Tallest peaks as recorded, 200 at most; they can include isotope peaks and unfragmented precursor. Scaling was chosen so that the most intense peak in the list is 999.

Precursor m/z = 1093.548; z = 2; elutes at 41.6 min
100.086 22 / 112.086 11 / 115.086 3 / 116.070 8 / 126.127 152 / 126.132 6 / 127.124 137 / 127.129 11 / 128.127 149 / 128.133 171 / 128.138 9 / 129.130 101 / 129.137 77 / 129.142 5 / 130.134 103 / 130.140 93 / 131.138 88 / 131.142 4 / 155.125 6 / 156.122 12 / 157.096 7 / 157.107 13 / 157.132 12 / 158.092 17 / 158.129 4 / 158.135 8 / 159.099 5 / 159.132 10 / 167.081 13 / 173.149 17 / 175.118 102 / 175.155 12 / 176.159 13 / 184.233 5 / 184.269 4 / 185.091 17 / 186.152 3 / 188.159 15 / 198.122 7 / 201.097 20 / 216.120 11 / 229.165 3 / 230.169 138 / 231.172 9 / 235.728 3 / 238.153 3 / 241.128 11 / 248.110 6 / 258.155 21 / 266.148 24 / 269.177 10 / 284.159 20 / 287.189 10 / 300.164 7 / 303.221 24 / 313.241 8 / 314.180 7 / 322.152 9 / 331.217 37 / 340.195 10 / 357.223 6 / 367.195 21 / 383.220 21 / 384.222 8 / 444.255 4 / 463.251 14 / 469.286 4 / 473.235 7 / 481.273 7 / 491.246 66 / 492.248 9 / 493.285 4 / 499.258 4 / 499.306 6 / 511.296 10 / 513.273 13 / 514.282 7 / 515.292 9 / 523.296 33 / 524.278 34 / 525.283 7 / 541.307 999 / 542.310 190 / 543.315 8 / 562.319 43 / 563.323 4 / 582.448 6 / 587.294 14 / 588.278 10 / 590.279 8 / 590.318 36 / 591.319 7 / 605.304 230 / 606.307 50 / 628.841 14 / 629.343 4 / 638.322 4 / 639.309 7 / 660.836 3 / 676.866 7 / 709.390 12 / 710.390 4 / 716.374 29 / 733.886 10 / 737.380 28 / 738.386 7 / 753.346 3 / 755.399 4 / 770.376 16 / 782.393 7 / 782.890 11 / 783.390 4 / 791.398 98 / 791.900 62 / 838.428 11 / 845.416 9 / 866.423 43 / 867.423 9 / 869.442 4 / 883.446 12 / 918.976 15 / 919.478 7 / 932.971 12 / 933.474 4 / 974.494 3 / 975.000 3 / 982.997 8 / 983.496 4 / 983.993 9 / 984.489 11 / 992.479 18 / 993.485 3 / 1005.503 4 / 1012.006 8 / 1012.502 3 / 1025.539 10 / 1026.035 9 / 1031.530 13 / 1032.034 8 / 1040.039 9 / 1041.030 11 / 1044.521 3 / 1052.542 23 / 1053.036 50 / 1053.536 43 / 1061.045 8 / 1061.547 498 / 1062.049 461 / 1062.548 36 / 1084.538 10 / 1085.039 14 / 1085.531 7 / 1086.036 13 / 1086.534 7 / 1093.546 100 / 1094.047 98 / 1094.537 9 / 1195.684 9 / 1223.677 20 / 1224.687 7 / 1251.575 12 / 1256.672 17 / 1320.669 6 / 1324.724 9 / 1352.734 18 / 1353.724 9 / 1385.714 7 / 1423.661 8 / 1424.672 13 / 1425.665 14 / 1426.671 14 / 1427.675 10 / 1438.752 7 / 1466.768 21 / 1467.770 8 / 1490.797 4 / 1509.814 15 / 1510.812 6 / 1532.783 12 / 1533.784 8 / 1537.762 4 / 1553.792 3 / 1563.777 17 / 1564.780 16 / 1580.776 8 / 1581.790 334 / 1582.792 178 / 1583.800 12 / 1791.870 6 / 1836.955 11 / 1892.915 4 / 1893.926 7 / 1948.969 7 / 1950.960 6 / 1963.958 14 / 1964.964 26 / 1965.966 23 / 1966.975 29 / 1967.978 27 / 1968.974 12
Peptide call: [TMT6plex]-TC[Carbamidomethyl]VFEK[TMT6plex]ENDPSVM[Oxidation]R
Certainty: 99%
Monoisotopic mass: 2185.0913 Da | Explained intensity: 83% | Protein match: Acetyl-CoA carboxylase 1 (Acaca, Q5SWU9) | Position in protein: 741-754 | Taxon: Mus musculus | Precursor neutral mass: 2185.081 Da | Order not fixed by the main ion series: P10-S11
Fragment assignments: 112.09 Imm-R-NH3, 126.13 reporter ion, 126.13 reporter ion, 127.12 reporter ion, 127.13 reporter ion, 128.13 reporter ion, 128.13 reporter ion, 128.14 reporter ion, 129.13 reporter ion, 129.14 reporter ion, 129.14 reporter ion, 130.13 reporter ion, 130.14 reporter ion, 131.14 reporter ion, 131.14 reporter ion, 157.11 y1-H2O, 158.09 y1-NH3, 175.12 y1, 230.17 cleaved tag, 231.17 cleaved tag 13C, 258.16 y2-CH4SO, 266.15 int. PSV-H2O, 284.16 int. PSV, 303.22 a1, 322.15 y2, 331.22 b1, 357.22 y3-CH4SO, 444.26 y4-CH4SO, 463.25 a2, 473.24 b2-H2O, 491.25 b2, 492.25 b2 13C, 541.31 y5-CH4SO, 542.31 y5-CH4SO 13C, 543.32 y5-CH4SO 13C2, 562.32 a3, 563.32 a3 13C, 587.29 y5-H2O, 588.28 y5-NH3, 590.32 b3, 591.32 b3 13C, 605.30 y5, 606.31 y5 13C, 628.84 y9-CH4SO^2, 629.34 y9-CH4SO^2 13C, 660.84 y9^2, 676.87 b7^2, 709.39 a4, 710.39 a4 13C, 716.37 int. K[TMT6plex]END, 733.89 b8^2, 737.38 b4, 738.39 b4 13C, 770.38 y7-CH4SO, 782.39 b9-H2O^2, 782.89 b9-NH3^2, 783.39 b9-NH3^2 13C, 791.40 b9^2, 791.90 b9^2 13C, 838.43 a5, 866.42 b5, 867.42 b5 13C, 883.45 b11^2, 932.97 b12^2, 933.47 b12^2 13C, 1061.55 precursor-CH4SO^2, 1062.05 precursor-CH4SO^2 13C, 1062.55 precursor-CH4SO^2 13C2, 1084.54 precursor-H2O^2, 1085.04 precursor-H2O^2 13C, 1085.53 precursor-H2O^2 13C2, 1086.04 precursor-H2O^2 13C3, 1093.55 precursor^2, 1094.05 precursor^2 13C, 1195.68 a6, 1223.68 b6, 1224.69 b6 13C, 1256.67 y9-CH4SO, 1320.67 y9, 1324.72 a7, 1352.73 b7, 1385.71 y10-CH4SO, 1466.77 b8, 1467.77 b8 13C, 1532.78 y11-CH4SO, 1533.78 y11-CH4SO 13C, 1553.79 a9, 1563.78 b9-H2O, 1564.78 b9-H2O 13C, 1581.79 b9, 1582.79 b9 13C, 1583.80 b9 13C2, 1791.87 y13-CH4SO

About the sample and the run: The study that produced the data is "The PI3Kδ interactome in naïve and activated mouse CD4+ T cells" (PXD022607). The biological source of the sample is Mus musculus. Sample conditions: material: CD4+ T cell blasts; extract: streptavidin affinity purification; mixed: p110δ-AviTag vs control pull-down, unstimulated vs TCR-stimulated. Enzymatic digestion was performed using trypsin. The peptide ions were fragmented by HCD; the mass spectrometer was Q Exactive Plus.